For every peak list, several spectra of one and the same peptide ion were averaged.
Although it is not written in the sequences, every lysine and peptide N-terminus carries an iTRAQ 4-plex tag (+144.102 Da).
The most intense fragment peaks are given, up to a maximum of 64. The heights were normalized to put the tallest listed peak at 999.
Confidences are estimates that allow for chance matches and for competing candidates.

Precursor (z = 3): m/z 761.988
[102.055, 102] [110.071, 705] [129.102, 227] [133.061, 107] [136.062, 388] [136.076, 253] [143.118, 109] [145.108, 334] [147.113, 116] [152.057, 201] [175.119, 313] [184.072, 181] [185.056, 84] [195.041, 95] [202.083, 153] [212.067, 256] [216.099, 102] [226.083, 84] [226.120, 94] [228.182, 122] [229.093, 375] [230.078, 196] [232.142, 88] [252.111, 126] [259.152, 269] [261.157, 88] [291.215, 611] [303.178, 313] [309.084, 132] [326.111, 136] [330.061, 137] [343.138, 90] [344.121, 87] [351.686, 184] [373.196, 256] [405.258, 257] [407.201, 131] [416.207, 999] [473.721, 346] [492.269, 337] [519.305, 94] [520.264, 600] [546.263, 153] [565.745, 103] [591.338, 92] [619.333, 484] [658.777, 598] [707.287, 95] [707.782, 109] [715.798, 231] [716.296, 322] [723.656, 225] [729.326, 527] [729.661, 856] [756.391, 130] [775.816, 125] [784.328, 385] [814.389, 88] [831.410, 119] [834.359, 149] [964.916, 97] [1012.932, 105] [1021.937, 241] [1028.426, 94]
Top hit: NNFVHNGES(ph)DDERNEAGR, very strong
PTMs: phosphorylation on S9; Share of listed intensity explained: 60%; Cleavages seen: 12 of 17
Marked peaks: {"102.055": "E immonium", "110.071": "H immonium", "145.108": "intact tag", "175.119": "y1", "232.142": "y2", "252.111": "int HN", "259.152": "b1", "303.178": "y3", "351.686": "y6^2+", "373.196": "b2", "407.201": "y7-H2O^2+", "416.207": "y7^2+", "473.721": "y8^2+", "492.269": "a3", "520.264": "b3", "546.263": "y5", "565.745": "y10-H3PO4^2+", "591.338": "a4", "619.333": "b4", "658.777": "y12-H3PO4^2+", "715.798": "y13-H3PO4^2+", "716.296": "y13-H3PO4^2+ M+1", "729.326": "parent-H3PO4^3+", "729.661": "parent-H3PO4^3+ M+1", "756.391": "b5", "784.328": "y14-H3PO4^2+", "831.410": "y7"}

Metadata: Origin (species): Plasmodium falciparum. Frag. method: HCD.